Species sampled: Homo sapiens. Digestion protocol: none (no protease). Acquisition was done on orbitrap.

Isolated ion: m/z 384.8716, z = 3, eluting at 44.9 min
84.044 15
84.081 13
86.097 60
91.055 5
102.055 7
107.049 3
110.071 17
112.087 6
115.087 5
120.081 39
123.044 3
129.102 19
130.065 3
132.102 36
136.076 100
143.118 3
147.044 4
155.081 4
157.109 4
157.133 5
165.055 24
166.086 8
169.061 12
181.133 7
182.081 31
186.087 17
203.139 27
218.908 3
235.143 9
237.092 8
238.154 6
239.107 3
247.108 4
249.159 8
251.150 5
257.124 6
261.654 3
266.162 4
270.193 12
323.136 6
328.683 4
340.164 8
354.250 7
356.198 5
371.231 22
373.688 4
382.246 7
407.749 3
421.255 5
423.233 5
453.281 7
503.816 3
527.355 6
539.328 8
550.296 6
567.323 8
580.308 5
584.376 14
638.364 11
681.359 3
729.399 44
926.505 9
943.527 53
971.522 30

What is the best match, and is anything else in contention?
RVDTTRIEY
Probability: 95%

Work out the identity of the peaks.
{"imm. E-H2O": 84.04, "imm. L/I": 86.10, "imm. E": 102.06, "imm. R-NH3": 112.09, "b(2)-NH3++": 120.08, "imm. Y": 136.08, "y(1)": 182.08, "b(6)-H2O++": 356.20, "y(4)": 580.31, "y(5)": 681.36, "b(6)": 729.40, "a(8)": 943.53, "b(8)": 971.52}